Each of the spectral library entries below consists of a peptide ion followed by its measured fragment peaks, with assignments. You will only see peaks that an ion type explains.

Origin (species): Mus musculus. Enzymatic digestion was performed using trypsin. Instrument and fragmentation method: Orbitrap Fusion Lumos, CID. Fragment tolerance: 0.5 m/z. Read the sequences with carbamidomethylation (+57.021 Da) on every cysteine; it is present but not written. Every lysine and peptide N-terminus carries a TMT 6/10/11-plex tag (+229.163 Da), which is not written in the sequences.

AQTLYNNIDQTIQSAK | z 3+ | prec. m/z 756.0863
376.30, 35 "y1"
377.27, 5 "y1 iso1"
447.34, 24 "y2"
448.36, 5 "y2 iso1"
534.39, 34 "y3"
535.34, 10 "y3 iso1"
574.50, 17 "b8^2"
631.93, 4 "b9^2"
643.28, 9 "b4"
644.40, 10 "y4-H2O"
662.46, 51 "y4"
663.49, 23 "y4 iso1"
737.68, 39 "b11-H2O^2"
746.76, 21 "b11^2"
794.25, 100 "b12-H2O^2"
806.52, 6 "b5"
858.15, 6 "b13-H2O^2"
866.90, 4 "b13^2"
901.77, 11 "b14-H2O^2"
902.48, 4 "b6-H2O"
910.81, 59 "b14^2"
937.30, 27 "b15-H2O^2"
1034.57, 4 "b7"
1147.62, 9 "b8"
1148.72, 6 "b8 iso1"
Posterior probability: 0.99

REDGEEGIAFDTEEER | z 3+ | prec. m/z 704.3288
304.19, 22 "y2"
315.64, 32 "b3^2"
408.89, 19 "b5^2"
473.34, 46 "b6^2"
501.97, 54 "b7^2"
558.42, 77 "b8^2"
593.77, 37 "b9^2"
663.33, 68 "y5"
664.38, 31 "y5 iso1"
667.54, 32 "b10^2"
725.12, 100 "b11^2"
775.83, 20 "b12^2"
778.35, 36 "y6"
840.35, 19 "b13^2"
904.27, 33 "b14^2"
925.37, 46 "y7"
926.38, 23 "y7 iso1"
969.22, 32 "b15^2"
996.42, 39 "y8"
997.38, 27 "y8 iso1"
Posterior probability: 0.99